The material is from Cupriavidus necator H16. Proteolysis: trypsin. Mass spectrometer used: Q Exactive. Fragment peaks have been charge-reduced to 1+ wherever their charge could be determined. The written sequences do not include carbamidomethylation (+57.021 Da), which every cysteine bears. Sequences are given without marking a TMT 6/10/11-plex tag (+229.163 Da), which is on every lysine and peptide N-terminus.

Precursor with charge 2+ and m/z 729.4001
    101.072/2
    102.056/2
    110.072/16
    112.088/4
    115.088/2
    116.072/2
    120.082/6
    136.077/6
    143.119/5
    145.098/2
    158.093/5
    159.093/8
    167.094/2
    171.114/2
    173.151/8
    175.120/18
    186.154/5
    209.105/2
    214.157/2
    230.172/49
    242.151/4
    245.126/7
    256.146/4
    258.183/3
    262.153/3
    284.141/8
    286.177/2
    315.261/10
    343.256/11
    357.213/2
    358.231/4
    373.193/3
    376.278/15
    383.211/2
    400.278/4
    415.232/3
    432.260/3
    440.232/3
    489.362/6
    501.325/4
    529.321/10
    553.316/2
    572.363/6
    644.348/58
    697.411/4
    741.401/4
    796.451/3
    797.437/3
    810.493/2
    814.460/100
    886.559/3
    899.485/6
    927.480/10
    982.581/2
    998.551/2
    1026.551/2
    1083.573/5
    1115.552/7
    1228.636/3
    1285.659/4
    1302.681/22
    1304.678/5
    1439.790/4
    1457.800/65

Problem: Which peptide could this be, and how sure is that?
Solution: LGEDPWVGISR, probability 99%

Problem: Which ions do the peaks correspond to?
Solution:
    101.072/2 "none"
    102.056/2 "immonium E"
    110.072/16 "none"
    112.088/4 "immonium R-NH3"
    115.088/2 "none"
    116.072/2 "none"
    120.082/6 "none"
    136.077/6 "none"
    143.119/5 "int. GI-CO"
    145.098/2 "none"
    158.093/5 "y1-NH3"
    159.093/8 "immonium W"
    167.094/2 "none"
    171.114/2 "int. GI"
    173.151/8 "none"
    175.120/18 "y1"
    186.154/5 "none"
    209.105/2 "none"
    214.157/2 "none"
    230.172/49 "whole tag"
    242.151/4 "none"
    245.126/7 "y2-NH3"
    256.146/4 "int. PW-CO"
    258.183/3 "none"
    262.153/3 "y2"
    284.141/8 "int. PW"
    286.177/2 "none"
    315.261/10 "a1"
    343.256/11 "b1"
    357.213/2 "int. VGIS"
    358.231/4 "none"
    373.193/3 "none"
    376.278/15 "none"
    383.211/2 "int. PWV"
    400.278/4 "b2"
    415.232/3 "y4-NH3"
    432.260/3 "y4"
    440.232/3 "int. PWVG"
    489.362/6 "none"
    501.325/4 "a3"
    529.321/10 "b3"
    553.316/2 "int. PWVGI"
    572.363/6 "none"
    644.348/58 "b4"
    697.411/4 "none"
    741.401/4 "b5"
    796.451/3 "y7-H2O"
    797.437/3 "y7-NH3"
    810.493/2 "none"
    814.460/100 "y7"
    886.559/3 "none"
    899.485/6 "a6"
    927.480/10 "b6"
    982.581/2 "none"
    998.551/2 "a7"
    1026.551/2 "b7"
    1083.573/5 "b8"
    1115.552/7 "y10"
    1228.636/3 "none"
    1285.659/4 "none"
    1302.681/22 "none"
    1304.678/5 "none"
    1439.790/4 "none"
    1457.800/65 "precursor"